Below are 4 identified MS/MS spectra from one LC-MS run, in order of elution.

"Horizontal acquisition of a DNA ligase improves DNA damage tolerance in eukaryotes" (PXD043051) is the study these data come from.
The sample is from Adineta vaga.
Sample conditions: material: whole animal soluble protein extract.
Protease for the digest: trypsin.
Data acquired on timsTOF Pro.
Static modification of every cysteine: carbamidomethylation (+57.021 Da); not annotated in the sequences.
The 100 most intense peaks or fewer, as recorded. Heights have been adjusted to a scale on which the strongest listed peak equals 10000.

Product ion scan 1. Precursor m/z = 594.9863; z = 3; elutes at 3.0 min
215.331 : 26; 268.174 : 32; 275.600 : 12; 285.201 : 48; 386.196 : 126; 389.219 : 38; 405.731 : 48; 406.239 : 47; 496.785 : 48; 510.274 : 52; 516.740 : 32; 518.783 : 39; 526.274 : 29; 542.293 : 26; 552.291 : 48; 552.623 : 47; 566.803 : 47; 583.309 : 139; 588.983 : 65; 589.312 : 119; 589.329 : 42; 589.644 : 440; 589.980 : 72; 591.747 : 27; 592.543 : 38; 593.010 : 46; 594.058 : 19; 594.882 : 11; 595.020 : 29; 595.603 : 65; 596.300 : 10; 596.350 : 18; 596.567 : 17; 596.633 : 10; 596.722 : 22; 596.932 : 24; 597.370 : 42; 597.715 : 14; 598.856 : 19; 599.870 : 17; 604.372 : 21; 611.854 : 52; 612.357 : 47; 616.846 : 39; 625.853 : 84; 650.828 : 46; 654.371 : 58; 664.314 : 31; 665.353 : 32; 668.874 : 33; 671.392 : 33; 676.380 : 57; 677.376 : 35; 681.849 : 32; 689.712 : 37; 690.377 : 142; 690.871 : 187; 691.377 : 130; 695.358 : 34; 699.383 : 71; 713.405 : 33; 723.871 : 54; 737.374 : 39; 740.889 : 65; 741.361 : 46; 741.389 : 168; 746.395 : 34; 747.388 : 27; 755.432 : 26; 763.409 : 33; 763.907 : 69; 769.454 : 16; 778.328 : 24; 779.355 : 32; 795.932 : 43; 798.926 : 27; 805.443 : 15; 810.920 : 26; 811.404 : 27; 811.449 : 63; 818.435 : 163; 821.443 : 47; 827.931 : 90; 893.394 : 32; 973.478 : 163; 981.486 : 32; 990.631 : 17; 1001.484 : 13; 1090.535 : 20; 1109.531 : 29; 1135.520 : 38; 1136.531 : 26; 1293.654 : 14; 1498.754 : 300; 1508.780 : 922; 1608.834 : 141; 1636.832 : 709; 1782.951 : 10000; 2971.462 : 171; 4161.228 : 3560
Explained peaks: 747.388 is y6; 973.478 is y8 +PE; 650.828 is y11^2 +GNR; 1498.754 is y13 +PT; 827.931 is y14^2 +R; 552.291 is y14^3; 285.201 is b2 +KR; 654.371 is b6; 405.731 is b7^2 +R; 518.783 is b9^2 +PE; 625.853 is b11^2 +LT; 690.377 is b12^2 +E; 1508.780 is b13 +E; 1636.832 is b14 +Q; 386.196 is y3-18; 741.361 is y13-17^2; 268.174 is b2-17; 510.274 is b9-17^2; 566.803 is b10-17^2; 616.846 is b11-18^2; 681.849 is b12-17^2; 746.395 is b13-17^2; 1608.834 is a14; 588.983 is precursor-18^3; 589.312 is precursor-17^3; 1782.951 is precursor; 552.623 is y14^3 M+1
Sequences that fit: {"KRPTGNRPELTEEQK": "probable"}
Theoretical neutral mass: 1781.9384 Da; Precursor error: -0.7 ppm; Order not fixed by the main ion series: P3-T4, G5-N6, P8-E9, L10-T11

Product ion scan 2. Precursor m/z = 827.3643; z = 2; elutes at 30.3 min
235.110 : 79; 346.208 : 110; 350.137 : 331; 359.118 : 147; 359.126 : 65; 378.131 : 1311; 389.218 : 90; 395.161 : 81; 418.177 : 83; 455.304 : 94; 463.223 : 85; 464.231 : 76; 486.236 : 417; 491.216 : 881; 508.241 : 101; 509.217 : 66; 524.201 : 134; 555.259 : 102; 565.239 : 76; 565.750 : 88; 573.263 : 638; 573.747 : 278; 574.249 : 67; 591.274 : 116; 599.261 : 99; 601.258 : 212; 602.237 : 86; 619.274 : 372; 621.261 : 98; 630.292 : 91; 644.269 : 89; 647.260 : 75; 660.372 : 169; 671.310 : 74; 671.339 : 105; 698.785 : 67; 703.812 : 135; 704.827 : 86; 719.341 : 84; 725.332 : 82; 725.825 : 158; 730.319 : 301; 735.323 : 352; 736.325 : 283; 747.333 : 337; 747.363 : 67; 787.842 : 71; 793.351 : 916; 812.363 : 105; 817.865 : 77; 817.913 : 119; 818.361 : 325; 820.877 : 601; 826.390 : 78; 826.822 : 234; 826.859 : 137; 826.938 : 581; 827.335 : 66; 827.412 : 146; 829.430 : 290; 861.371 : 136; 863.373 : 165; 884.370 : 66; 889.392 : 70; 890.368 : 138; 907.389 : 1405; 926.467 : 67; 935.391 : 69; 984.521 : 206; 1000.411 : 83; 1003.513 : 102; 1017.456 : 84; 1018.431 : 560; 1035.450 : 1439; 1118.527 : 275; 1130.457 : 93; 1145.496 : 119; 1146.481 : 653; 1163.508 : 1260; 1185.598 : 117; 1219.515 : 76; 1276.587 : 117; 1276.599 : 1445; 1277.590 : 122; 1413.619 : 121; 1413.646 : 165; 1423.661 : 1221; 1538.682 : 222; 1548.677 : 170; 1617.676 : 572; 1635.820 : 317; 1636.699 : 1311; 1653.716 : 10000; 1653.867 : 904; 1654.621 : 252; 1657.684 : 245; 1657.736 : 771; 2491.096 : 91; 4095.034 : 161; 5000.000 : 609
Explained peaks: 486.236 is y4; 573.263 is y5 +S; 793.351 is y7 +GY; 907.389 is y8 +N; 1035.450 is y9 +Q; 1163.508 is y10 +Q; 1276.587 is y11 +L; 1423.661 is y12 +F; 1538.682 is y13 +D; 378.131 is b3 +DDF; 491.216 is b4 +L; 619.274 is b5 +Q; 747.333 is b6 +Q; 861.371 is b7 +N; 555.259 is y5-18; 889.392 is y8-18; 890.368 is y8-17; 1017.456 is y9-18; 1018.431 is y9-17; 509.217 is y9-18^2; 1145.496 is y10-18; 1146.481 is y10-17; 573.747 is y10-17^2; 630.292 is y11-17^2; 703.812 is y12-17^2; 601.258 is b5-18; 602.237 is b5-17; 350.137 is a3; 463.223 is a4; 591.274 is a5; 719.341 is a6; 818.361 is precursor-18^2; 1653.716 is precursor; 389.218 is int(FLQ); 574.249 is y10-17^2 M+1; 1277.590 is y11 M+1
Sequences that fit: {"DDFLQQNGYSSHDK": "confident"}
Theoretical neutral mass: 1652.7067 Da; Precursor error: +4.5 ppm; Order not fixed by the main ion series: G8-Y9, S11-K14

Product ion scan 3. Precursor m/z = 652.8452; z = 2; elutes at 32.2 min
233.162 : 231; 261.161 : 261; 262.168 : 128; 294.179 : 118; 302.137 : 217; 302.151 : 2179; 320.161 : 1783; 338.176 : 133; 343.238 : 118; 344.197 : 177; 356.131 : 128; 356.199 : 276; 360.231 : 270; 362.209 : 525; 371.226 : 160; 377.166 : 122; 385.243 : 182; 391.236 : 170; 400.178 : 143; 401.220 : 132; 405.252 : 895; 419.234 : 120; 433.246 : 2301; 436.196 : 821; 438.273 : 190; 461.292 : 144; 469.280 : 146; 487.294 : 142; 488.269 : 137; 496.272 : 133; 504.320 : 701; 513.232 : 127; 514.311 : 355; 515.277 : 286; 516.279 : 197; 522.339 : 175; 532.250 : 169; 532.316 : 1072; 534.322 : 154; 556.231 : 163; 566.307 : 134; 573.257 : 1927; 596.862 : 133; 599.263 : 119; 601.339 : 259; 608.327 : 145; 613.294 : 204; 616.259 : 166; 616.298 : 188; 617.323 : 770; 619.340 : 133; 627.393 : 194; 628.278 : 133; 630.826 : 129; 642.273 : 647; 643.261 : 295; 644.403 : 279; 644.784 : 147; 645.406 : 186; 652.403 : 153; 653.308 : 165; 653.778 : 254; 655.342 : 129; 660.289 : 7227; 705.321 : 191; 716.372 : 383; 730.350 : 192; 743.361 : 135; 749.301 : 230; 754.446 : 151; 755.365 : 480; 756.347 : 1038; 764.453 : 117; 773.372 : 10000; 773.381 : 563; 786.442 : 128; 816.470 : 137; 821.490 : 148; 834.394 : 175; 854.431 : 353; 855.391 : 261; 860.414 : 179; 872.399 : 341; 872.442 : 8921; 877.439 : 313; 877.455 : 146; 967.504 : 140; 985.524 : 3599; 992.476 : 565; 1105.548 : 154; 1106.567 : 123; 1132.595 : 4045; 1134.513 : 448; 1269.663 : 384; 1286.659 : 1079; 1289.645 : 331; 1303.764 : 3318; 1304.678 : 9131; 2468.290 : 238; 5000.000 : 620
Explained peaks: 436.196 is y3 +CTR; 573.257 is y4 +H; 660.289 is y5 +S; 773.372 is y6 +I; 872.442 is y7 +V; 985.524 is y8 +L; 1132.595 is y9 +F; 617.323 is y10^2 +T; 320.161 is b3 +ATF; 433.246 is b4 +L; 532.316 is b5 +V; 556.231 is y4-17; 642.273 is y5-18; 643.261 is y5-17; 755.365 is y6-18; 756.347 is y6-17; 854.431 is y7-18; 302.151 is b3-18; 627.393 is b6-18; 405.252 is a4; 504.320 is a5; 1304.678 is precursor; 261.161 is int(FL); 344.197 is int(TFL-18); 360.231 is int(FLV); 362.209 is int(TFL)
Sequences that fit: {"ATFLVISHCTR": "confident"}
Theoretical neutral mass: 1303.6707 Da; Precursor error: +3.9 ppm; Order not fixed by the main ion series: C9-R11

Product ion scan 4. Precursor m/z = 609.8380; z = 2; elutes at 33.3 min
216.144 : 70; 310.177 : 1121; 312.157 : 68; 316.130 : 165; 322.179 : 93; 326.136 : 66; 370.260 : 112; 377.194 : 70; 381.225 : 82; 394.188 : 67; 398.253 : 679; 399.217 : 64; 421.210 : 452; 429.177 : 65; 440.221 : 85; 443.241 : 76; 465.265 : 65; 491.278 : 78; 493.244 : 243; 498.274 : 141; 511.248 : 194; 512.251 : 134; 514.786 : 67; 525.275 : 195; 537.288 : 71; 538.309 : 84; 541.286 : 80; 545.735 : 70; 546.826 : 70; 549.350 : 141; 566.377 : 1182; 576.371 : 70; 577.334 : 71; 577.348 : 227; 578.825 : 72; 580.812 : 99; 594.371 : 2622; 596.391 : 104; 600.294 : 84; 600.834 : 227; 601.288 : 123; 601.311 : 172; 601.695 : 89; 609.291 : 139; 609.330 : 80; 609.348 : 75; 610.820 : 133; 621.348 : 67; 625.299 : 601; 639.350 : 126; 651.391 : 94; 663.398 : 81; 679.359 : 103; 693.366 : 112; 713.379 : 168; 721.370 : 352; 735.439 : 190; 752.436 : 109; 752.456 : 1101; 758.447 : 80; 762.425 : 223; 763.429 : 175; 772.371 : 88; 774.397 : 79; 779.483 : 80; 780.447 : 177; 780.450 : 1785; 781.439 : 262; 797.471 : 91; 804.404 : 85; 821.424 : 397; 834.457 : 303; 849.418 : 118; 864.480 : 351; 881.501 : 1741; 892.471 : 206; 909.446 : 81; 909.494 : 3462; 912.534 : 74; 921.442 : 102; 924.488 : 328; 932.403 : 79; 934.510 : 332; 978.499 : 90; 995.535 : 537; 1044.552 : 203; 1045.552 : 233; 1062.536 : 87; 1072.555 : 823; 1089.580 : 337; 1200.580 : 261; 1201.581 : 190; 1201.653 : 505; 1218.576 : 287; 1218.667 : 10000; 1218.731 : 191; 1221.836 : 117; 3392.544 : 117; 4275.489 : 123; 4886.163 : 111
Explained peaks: 310.177 is y2 +YK; 625.299 is y4 +WE; 821.424 is y6 +PV; 934.510 is y7 +L; 398.253 is b3 +RQL; 594.371 is b5 +PV; 780.450 is b6 +W; 909.494 is b7 +E; 1072.555 is b8 +Y; 421.210 is y3-18; 804.404 is y6-17; 1044.552 is y8-18; 1045.552 is y8-17; 381.225 is b3-17; 576.371 is b5-18; 577.348 is b5-17; 892.471 is b7-17; 370.260 is a3; 566.377 is a5; 752.456 is a6; 881.501 is a7; 600.834 is precursor-18^2; 1218.667 is precursor; 512.251 is int(PVWE)
Sequences that fit: {"RQLPVWEYK": "confident"}
Theoretical neutral mass: 1217.6557 Da; Precursor error: +4.7 ppm; Order not fixed by the main ion series: R1-Q2, P4-V5